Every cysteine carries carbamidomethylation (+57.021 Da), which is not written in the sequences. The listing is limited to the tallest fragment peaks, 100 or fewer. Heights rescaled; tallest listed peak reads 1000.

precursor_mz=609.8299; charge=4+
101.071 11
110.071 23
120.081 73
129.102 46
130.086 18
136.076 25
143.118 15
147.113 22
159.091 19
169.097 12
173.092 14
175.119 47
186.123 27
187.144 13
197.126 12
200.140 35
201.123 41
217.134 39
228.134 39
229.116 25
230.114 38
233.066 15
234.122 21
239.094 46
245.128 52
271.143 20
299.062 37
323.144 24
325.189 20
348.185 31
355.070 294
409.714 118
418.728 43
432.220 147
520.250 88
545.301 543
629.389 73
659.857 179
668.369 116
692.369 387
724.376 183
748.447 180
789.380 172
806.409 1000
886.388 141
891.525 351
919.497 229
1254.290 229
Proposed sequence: GKHGLVGVNLDLDQALNFIQER - 0.90
PTMs: none
Formula: C107H174N32O33
Monoisotopic mass: 2435.2921 Da
Error: -0.7 ppm
Explained intensity: 61%
Backbone bonds with an ion: 10 of 21
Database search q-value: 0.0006
Source protein: ATP citrate synthase (PPAR00522_LOCUS18302, A0A6U0YAY1)
Position in protein: 67-88
Precursor neutral mass: 2435.290 Da
Order not fixed by the main ion series: G1-K2, H3-G7, N9-D13, Q14-A15, Q20-E21
Annotated peaks: 101.071 = Q immonium | 110.071 = H immonium | 120.081 = F immonium | 169.097 = b2-NH3 | 175.119 = y1 | 186.123 = b2 | 200.140 = internal NL-CO | 201.123 = internal LD-CO | 217.134 = b7^3+ | 228.134 = internal NL | 229.116 = internal LD | 325.189 = b7^2+ | 432.220 = y3 | 545.301 = y4 | 659.857 = b13^2+ | 692.369 = y5 | 748.447 = b8 | 789.380 = y6-NH3 | 806.409 = y6 | 919.497 = y7

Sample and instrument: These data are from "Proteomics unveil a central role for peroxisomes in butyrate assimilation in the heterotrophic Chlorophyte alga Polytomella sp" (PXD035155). The specimen is from Polytomella sp. SAG 198.80. Sample conditions: strain: SAG 198.80; material: cells; medium: HBP medium with butyrate (1 gC/L); time: exponential growth phase. Proteolysis: trypsin. Tandem mass spectra were obtained on Q Exactive HF.